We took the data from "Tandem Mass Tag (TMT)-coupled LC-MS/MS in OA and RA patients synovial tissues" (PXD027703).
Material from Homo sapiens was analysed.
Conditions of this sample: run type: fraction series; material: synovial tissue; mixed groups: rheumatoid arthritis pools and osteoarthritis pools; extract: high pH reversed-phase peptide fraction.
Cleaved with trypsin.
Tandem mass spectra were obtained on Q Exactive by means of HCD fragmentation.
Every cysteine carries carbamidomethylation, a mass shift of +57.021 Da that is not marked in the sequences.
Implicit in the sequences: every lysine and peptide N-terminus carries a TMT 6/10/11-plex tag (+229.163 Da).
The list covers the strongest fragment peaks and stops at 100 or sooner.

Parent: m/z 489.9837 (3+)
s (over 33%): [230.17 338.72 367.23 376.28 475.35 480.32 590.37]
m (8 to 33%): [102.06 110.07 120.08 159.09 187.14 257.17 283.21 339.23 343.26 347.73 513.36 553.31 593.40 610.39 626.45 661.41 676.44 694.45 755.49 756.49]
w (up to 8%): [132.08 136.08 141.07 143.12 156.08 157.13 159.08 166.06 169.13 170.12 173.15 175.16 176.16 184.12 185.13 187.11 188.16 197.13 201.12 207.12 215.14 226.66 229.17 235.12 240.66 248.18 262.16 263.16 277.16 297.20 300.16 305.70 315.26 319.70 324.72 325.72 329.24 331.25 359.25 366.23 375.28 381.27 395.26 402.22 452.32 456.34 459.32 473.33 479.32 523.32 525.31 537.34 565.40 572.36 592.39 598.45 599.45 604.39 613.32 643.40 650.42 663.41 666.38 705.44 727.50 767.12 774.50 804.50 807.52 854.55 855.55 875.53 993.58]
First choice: HLLTLADVK
Assignment confidence: 0.99
PTMs: only the fixed ones
Precursor mass error: +4.5 ppm
Share of listed intensity explained: 61%
Backbone bonds with an ion: 8 of 8
From protein: E3 ubiquitin-protein ligase RNF213 (RNF213, Q63HN8)
Taxon: Homo sapiens
Observed mass: 1466.929 Da
Assignments: 376.28 -> y1+ | 475.35 -> y2+ | 590.37 -> y3+ | 661.41 -> y4+ | 774.50 -> y5+ | 875.53 -> y6+ | 367.23 -> b1+ | 184.12 -> b1++ | 480.32 -> b2+ | 240.66 -> b2++ | 593.40 -> b3+ | 297.20 -> b3++ | 694.45 -> b4+ | 347.73 -> b4++ | 359.25 -> y1-NH3+ | 572.36 -> y3-H2O+ | 643.40 -> y4-H2O+ | 676.44 -> b4-H2O+ | 338.72 -> b4-H2O++ | 395.26 -> b5-H2O++ | 452.32 -> a2+ | 565.40 -> a3+ | 157.13 -> internal LA-CO | 185.13 -> internal LA | 187.14 -> internal LT-CO | 197.13 -> internal LT-H2O | 215.14 -> internal LT | 300.16 -> internal LAD | 110.07 -> imm(H) | 230.17 -> intact tag